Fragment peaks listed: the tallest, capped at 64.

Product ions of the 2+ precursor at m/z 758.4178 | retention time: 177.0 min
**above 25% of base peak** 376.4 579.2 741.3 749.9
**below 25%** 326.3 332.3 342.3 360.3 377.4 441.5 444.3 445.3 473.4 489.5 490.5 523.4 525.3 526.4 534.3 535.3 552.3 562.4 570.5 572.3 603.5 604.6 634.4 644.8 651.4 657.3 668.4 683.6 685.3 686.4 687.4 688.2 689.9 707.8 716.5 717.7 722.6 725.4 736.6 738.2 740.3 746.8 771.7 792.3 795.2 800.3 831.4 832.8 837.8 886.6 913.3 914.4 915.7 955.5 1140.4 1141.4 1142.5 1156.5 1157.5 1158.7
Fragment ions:
mz,ion
376.4,y1+ +K(+229.16)
603.5,y3+ +IN
579.2,y7++
1140.4,b7+
913.3,b5+ or y5+
377.4,y1+ isotope
604.6,y3+ isotope
Assignment: (+229.16)-EM(+15.99)PFYINK(+229.16)
How sure: 90%
Chemical formula: C65[13C]8H112N12[15N]2O18S
Calculated mass: 1514.8209 Da
Error: +0.1 ppm
Intensity explained: 28%
Protein match: R86 (Serpinb9b, Q9DAV6)
Protein positions: 182-189
Organism: Mus musculus
Residues whose order the peaks leave open: M2-Y5, I6-N7

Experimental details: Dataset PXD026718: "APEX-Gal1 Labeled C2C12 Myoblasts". The sample material stems from Mus musculus. Sample conditions: strain: C2C12; material: myoblast cells; treatment: APEX-galectin-1 proximity labeling; extract: streptavidin enrichment of biotinylated proteins. Protease for the digest: trypsin. Instrument used: Orbitrap Fusion. Fragmentation used: CID. Fragments were measured at unit resolution, so match them within 0.5 m/z.